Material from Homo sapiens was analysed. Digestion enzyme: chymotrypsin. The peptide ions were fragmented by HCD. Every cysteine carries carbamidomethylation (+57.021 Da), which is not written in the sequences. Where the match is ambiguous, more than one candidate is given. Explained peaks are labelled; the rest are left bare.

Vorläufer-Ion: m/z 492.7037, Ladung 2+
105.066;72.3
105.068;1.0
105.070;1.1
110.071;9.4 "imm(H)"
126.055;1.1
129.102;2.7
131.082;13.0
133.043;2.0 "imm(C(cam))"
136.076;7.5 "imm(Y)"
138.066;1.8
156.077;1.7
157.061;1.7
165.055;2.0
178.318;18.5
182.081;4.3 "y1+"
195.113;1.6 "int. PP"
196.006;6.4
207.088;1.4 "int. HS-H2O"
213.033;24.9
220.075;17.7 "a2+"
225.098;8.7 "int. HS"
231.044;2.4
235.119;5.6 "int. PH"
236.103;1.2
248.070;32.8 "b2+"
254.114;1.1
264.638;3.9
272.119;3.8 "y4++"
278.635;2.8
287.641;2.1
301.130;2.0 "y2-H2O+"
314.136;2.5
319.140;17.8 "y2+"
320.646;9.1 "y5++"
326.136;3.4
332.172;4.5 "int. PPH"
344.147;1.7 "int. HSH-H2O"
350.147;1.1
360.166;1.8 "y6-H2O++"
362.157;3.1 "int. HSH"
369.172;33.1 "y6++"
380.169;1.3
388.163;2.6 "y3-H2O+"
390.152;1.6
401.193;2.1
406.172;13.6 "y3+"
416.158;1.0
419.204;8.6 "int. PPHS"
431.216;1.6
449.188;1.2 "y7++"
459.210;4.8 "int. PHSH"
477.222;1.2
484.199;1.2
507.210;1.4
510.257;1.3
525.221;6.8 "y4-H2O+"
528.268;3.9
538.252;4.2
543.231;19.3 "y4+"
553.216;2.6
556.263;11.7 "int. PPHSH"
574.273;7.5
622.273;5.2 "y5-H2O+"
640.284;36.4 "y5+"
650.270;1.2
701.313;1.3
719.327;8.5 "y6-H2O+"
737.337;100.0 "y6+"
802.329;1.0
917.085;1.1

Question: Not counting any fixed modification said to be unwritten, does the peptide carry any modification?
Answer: Nope.

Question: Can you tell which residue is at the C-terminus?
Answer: Tyrosine, written Y.

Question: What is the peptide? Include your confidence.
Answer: {"SCPPHSHY": "confident, 99%"}